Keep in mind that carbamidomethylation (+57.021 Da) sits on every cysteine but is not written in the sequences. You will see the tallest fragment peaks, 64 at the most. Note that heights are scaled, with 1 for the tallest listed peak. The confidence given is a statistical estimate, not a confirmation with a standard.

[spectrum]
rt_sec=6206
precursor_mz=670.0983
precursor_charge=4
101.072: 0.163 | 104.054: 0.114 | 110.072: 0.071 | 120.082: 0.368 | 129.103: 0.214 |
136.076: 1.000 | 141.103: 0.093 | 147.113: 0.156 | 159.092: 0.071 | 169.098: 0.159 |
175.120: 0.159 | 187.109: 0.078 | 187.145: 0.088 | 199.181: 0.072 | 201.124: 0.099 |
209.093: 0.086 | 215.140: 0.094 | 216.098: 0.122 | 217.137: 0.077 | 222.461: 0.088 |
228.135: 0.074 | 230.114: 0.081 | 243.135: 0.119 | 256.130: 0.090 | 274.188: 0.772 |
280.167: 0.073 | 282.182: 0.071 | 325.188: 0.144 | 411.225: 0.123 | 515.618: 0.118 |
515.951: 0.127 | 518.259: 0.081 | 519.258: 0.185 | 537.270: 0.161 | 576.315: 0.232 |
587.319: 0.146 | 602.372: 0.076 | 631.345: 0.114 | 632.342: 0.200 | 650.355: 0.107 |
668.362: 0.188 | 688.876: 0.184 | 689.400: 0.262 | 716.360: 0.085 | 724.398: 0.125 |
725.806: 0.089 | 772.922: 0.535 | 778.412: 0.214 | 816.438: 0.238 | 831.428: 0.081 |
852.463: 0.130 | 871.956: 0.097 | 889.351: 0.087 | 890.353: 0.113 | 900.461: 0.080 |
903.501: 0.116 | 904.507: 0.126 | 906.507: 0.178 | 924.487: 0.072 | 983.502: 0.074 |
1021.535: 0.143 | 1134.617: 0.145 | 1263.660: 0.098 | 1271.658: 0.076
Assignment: EPVQTLYSQSPALELDKFLEDVR
Match confidence: 0.99
PTMs: none
Error: -0.2 ppm
Protein match: Nuclear receptor-binding protein (NRBP1, Q9UHY1)
Residues: 376-398
Taxon: Homo sapiens
Order taken from the database: E1-L6, E20-D21
Marked peaks: 101.072 = immonium Q, 120.082 = immonium F, 136.076 = immonium Y, 141.103 = internal PA-CO, 169.098 = internal PA, 175.120 = y1, 187.145 = internal TL-CO, 209.093 = b2-H2O, 215.140 = internal TL, 216.098 = internal SQ, 228.135 = internal VQ, 230.114 = internal QT, 243.135 = internal LE, 256.130 = internal SPA, 274.188 = y2, 282.182 = internal PAL, 325.188 = internal PVQ, 411.225 = internal PALE, 515.618 = y13 3+, 515.951 = y13 3+ M+1, 518.259 = y4, 537.270 = b5-H2O, 587.319 = y15 3+, 631.345 = y5, 650.355 = b6-H2O, 668.362 = b6, 688.876 = y11 2+, 724.398 = y12 2+, 772.922 = y13 2+, 778.412 = y6, 816.438 = y14 2+, 831.428 = b7, 871.956 = y15-NH3 2+, 906.507 = y7, 1021.535 = y8, 1134.617 = y9, 1263.660 = y10

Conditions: The sample is from Homo sapiens. Recorded for this sample: material: bladder tissue; method: LC-MS/MS, Q Exactive HF. Peptides were generated by digestion with trypsin. Fragmentation used: HCD.